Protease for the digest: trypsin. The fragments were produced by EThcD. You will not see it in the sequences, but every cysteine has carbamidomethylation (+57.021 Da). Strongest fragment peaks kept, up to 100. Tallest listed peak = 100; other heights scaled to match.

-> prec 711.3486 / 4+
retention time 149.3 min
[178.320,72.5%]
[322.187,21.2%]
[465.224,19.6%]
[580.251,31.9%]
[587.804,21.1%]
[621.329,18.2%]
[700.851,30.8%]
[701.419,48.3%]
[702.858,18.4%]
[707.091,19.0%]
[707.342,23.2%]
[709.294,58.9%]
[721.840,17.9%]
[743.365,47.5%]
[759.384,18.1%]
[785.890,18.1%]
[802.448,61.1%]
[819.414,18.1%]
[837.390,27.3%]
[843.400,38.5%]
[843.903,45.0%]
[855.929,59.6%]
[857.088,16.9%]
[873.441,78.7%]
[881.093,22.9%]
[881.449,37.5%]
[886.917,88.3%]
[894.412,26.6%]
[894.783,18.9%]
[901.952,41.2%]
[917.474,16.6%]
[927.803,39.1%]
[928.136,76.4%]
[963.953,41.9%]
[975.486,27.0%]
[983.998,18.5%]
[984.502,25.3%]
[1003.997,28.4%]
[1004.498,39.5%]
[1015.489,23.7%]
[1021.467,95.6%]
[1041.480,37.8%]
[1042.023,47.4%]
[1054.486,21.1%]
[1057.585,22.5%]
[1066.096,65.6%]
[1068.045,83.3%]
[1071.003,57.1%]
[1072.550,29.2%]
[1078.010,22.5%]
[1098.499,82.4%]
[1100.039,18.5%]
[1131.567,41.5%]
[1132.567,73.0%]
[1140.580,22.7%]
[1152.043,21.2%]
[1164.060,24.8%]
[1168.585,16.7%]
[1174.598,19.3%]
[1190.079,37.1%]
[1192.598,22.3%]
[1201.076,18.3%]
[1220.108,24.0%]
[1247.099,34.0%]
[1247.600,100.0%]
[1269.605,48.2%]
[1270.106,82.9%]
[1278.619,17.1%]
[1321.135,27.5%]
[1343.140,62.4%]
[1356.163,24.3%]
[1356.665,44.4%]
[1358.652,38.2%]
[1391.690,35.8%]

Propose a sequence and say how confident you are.
WFNDEKGFGFITPESGPDLFVHFR
Confidence in the match: 99%

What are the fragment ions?
322.19 -> y2 +FR, 1174.60 -> y10, 587.80 -> y10(2+), 700.85 -> y12(2+) +PE, 881.45 -> y15(2+) +FIT, 1140.58 -> y20(2+), 802.45 -> z6, 917.47 -> z7 +D, 743.37 -> z13(2+), 873.44 -> z15(2+) +FI, 901.95 -> z16(2+) +G, 975.49 -> z17(2+) +F, 1004.00 -> z18(2+) +G, 1068.05 -> z19(2+) +K, 1132.57 -> z20(2+) +E, 1190.08 -> z21(2+) +D, 1247.10 -> z22(2+) +N, 721.84 -> b12(2+), 465.22 -> c3 +WFN, 580.25 -> c4 +D, 709.29 -> c5 +E, 837.39 -> c6 +K, 894.41 -> c7 +G, 1041.48 -> c8 +F, 1098.50 -> c9 +G, 1358.65 -> c11 +FI, 843.40 -> c14(2+) +TPE, 886.92 -> c15(2+) +S, 963.95 -> c17(2+) +GP, 1021.47 -> c18(2+) +D, 1078.01 -> c19(2+) +L, 1201.08 -> c21(2+) +FV, 1269.61 -> c22(2+) +H, 1343.14 -> c23(2+) +F, 1131.57 -> y20-18(2+), 1072.55 -> z9+1, 707.09 -> prec-17(4+), 707.34 -> prec-17(4+)+i, 843.90 -> c14(2+)+i, 1004.50 -> z18(2+)+i, 1270.11 -> c22(2+)+i

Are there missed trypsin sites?
1, after K6.

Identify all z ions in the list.
z6, z7, z13, z15, z16, z17, z18, z19, z20, z21 and z22.

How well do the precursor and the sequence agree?
That is an error of +3.6 ppm, since the calculated m/z is 711.3461.